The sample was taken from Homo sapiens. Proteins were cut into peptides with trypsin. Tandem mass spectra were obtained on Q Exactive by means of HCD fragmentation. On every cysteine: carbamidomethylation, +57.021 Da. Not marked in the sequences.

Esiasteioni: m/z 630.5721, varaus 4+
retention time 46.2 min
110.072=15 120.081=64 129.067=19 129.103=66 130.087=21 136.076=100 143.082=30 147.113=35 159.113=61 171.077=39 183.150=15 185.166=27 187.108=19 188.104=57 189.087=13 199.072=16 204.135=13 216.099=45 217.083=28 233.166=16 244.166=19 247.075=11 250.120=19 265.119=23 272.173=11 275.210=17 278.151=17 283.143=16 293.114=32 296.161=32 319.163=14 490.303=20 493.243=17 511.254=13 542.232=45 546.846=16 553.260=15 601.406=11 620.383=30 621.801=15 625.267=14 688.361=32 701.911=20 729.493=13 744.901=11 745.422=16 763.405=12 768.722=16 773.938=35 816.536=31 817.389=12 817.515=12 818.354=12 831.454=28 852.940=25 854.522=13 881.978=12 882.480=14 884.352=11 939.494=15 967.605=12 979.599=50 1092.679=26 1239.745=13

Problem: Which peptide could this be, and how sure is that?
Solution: NTPPTMDTDGSYFLYSKLNVKK
P(correct): 0.99
Other contenders: none

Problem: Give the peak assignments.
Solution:
mz,ion
120.081,imm. F
129.103,y1-18
130.087,y1-17
136.076,imm. Y
147.113,y1
188.104,a2
189.087,internal-DT-28
199.072,b2-17
216.099,b2
217.083,internal-DT
247.075,internal-MD
275.210,y2
278.151,internal-TPP-18
296.161,internal-TPP
490.303,y8(2+)
493.243,b5-18
511.254,b5
542.232,internal-PPTMD
546.846,y9(2+)
601.406,y5
620.383,y10(2+)
625.267,b6-17
701.911,y11(2+)
729.493,y6
745.422,y12(2+)
768.722,y20(3+)
773.938,y13(2+)
816.536,y7
831.454,y14(2+)
881.978,y15(2+)
882.480,y15(2+) 13C
939.494,y16(2+)
979.599,y8
1092.679,y9
1239.745,y10

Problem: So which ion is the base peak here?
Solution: The ion imm. Y accounts for m/z 136.076: the immonium ion of tyrosine.